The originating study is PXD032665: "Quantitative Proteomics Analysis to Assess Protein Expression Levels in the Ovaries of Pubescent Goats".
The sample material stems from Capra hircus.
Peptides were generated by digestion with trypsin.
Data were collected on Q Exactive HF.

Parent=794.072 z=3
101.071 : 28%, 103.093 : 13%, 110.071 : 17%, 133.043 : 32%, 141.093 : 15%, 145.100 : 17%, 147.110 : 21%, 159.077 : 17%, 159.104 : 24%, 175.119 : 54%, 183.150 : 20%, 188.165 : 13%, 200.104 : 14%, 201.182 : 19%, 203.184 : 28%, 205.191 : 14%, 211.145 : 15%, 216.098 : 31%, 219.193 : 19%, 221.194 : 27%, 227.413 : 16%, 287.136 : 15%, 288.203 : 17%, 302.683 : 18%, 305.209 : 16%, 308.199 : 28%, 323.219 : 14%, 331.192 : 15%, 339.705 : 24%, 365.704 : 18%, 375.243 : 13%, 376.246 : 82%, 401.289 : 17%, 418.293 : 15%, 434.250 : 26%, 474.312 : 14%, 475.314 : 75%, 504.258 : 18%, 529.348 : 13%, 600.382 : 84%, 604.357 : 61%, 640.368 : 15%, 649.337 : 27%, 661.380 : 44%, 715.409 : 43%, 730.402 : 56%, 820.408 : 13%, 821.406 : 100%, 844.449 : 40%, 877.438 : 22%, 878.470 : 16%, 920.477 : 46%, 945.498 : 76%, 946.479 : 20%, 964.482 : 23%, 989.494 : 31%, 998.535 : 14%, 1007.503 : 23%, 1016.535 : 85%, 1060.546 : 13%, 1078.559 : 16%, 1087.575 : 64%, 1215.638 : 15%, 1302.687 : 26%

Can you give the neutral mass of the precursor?
2379.194 Da. Working: subtract the proton mass 1.00728 from the m/z, then multiply by 3.

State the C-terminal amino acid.
The residue is arginine (R).

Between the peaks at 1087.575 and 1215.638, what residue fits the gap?
With a residue mass of 128.059, glutamine (Q) matches the gap of 128.063.

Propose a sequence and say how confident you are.
(itraq8)-AVEGC(cam)VSASQAATEDAQLLR, 0.99

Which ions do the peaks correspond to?
mz,ion
175.119,y1
288.203,y2
401.289,y3
529.348,y4
600.382,y5
715.409,y6
844.449,y7
945.498,y8
1016.535,y9
1087.575,y10
1215.638,y11
1302.687,y12
376.246,b1
475.314,b2
604.357,b3
661.380,b4
821.406,b5
920.477,b6
1007.503,b7
1078.559,b8
998.535,y9-H2O
989.494,b7-H2O
1060.546,b8-H2O
159.077,internal-SA
200.104,internal-QA
216.098,internal-SQ
287.136,internal-ASQ
101.071,imm. Q
133.043,imm. C(cam)
305.209,cleaved tag

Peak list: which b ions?
b1, b2, b3, b4, b5, b6, b7 and b8.

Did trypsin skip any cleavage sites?
Zero.

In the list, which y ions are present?
y1, y2, y3, y4, y5, y6, y7, y8, y9, y10, y11 and y12.

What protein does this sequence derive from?
Talin 1 (TLN1, A0A452DTD0), residues 763 to 782; the same sequence is also encoded elsewhere (other genes: 1).